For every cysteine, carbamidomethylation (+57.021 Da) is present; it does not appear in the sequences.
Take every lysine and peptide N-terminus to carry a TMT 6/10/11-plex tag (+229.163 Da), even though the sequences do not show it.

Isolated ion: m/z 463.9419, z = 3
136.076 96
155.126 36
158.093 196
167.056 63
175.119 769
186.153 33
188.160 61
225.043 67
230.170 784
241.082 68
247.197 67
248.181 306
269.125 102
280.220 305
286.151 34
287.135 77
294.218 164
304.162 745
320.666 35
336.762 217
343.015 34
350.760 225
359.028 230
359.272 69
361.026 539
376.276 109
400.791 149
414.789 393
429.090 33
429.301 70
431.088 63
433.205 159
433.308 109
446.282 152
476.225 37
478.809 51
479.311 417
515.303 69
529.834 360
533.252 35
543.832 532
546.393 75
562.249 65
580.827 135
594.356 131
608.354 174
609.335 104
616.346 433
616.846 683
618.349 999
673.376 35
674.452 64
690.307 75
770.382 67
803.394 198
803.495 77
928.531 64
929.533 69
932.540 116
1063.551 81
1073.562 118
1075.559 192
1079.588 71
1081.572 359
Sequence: KLQEEER
Probability: 95%
Mods: only the fixed ones
Theoretical neutral mass: 1388.8029 Da
Error: +0.7 ppm
Share of listed intensity explained: 40%
Bonds covered: 6 of 6
Neutral mass: 1388.804 Da
Termini: one end was not made by the enzyme
Residues whose order the peaks leave open: none
Peaks accounted for: 230.170 cleaved tag; 175.119 y1; 304.162 y2; 543.832 b5²⁺; 479.311 b4²⁺; 414.789 b3²⁺; 350.760 b2²⁺; 803.394 y6; 158.093 y1-NH3; 608.354 b6²⁺; 294.218 b1²⁺; 433.205 y3; 287.135 y2-NH3; 690.307 y5; 562.249 y4; 286.151 y2-H2O

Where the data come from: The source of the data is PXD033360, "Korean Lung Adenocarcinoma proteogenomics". Material from Homo sapiens was analysed. The sample: material: lung tissue; clinical group: never-smoker lung adenocarcinoma without EGFR or ALK alteration; extract: tryptic peptides, high-pH reversed-phase fraction, global proteome; fraction: 15. Digestion protease: trypsin. The peptide ions were fragmented by HCD; the mass spectrometer was Q Exactive.